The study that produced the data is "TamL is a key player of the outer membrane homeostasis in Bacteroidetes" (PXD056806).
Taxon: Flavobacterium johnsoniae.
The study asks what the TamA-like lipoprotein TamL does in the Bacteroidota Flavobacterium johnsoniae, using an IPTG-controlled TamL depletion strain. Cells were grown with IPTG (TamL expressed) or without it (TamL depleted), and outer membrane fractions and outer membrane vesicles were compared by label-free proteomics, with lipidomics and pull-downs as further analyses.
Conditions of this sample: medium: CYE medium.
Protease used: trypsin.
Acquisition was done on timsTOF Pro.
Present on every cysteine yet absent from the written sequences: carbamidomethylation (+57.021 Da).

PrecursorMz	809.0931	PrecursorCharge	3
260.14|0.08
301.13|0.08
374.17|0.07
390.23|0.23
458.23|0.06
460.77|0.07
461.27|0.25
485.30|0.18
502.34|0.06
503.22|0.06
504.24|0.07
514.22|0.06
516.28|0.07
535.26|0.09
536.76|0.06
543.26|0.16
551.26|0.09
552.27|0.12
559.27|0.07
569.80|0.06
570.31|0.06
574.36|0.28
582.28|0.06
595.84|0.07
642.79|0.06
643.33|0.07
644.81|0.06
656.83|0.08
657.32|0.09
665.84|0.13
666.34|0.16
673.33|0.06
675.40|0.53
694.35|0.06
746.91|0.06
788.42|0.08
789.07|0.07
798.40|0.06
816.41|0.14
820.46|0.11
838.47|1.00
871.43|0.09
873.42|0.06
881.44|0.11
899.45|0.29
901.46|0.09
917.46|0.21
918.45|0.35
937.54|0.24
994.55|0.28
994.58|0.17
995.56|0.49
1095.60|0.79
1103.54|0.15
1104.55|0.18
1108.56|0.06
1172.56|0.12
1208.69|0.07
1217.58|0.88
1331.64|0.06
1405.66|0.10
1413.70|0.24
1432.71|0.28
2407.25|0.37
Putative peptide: SAVKVDDTTWNLTGVYTIAGVSK
How sure: high, 99%
Precursor mass error: +1.6 ppm
Protein: YceI-like domain-containing protein (SAMN05444388_101122, A0A1M5FVA0)
Taxon: Flavobacterium johnsoniae
Matched peaks: 390.23 y4, 461.27 y5, 574.36 y6, 675.40 y7, 838.47 y8, 937.54 y9, 994.55 y10, 1095.60 y11, 1208.69 y12, 485.30 b5, 816.41 b8, 917.46 b9, 1103.54 b10, 552.27 b10^2+, 1217.58 b11, 665.84 b12^2+, 820.46 y8-H2O, 460.77 y9-NH3^2+, 595.84 y12-H2O^2+, 798.40 b8-H2O, 899.45 b9-H2O, 543.26 b10-H2O^2+, 656.83 b12-H2O^2+, 657.32 b12-NH3^2+, 1413.70 b13-H2O, 503.22 internal TTWN, 666.34 b12^2+ isotope, 1104.55 b10 isotope